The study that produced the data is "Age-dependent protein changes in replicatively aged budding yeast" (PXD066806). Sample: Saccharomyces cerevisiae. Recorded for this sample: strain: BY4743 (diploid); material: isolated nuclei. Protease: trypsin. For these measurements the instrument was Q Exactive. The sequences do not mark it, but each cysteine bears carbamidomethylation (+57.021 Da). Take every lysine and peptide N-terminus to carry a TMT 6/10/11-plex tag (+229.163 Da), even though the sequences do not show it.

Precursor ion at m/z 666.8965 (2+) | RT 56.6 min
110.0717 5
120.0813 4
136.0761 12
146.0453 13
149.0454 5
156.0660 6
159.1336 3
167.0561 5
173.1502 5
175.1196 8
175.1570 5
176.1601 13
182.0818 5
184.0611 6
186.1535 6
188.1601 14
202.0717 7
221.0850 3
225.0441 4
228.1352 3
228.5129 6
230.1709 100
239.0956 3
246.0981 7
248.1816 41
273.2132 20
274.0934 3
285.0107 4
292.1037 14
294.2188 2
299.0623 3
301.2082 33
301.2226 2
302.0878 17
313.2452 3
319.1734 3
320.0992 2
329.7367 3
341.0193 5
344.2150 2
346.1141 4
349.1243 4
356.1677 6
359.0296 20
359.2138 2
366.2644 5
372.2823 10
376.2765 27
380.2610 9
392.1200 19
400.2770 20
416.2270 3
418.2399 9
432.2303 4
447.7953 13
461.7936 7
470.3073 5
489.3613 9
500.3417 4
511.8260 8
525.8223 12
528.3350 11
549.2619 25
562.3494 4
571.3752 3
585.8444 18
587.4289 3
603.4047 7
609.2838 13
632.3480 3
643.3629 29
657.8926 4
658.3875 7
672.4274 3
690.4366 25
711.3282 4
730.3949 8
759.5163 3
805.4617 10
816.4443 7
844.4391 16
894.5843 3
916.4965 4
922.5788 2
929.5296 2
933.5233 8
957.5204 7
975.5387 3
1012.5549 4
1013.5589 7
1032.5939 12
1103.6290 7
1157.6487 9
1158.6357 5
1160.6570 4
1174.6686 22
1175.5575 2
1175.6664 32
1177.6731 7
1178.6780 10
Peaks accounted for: 230.1709 = cleaved tag | 301.2082 = b1 | 643.3629 = b4 | 376.2765 = y1 | 690.4366 = y4 | 400.2770 = b2 | 273.2132 = a1 | 844.4391 = b6 | 1032.5939 = y7 | 528.3350 = b3 | 805.4617 = y5 | 372.2823 = a2 | 489.3613 = y2 | 933.5233 = y6 | 730.3949 = b5 | 658.3875 = precursor-NH3++ | 957.5204 = b7 | 603.4047 = y3 | 816.4443 = a6 | 500.3417 = a3 | 657.8926 = precursor-H2O++ | 916.4965 = y6-NH3 | 672.4274 = y4-H2O | 929.5296 = a7
Proposed peptide: AVQDSNLK, very high, 99%
Mods: only the fixed ones; Theoretical neutral mass: 1331.7815 Da; Precursor error: -2.3 ppm; Intensity explained: 40%; Protein's organism: Saccharomyces cerevisiae; Order not fixed by the main ion series: none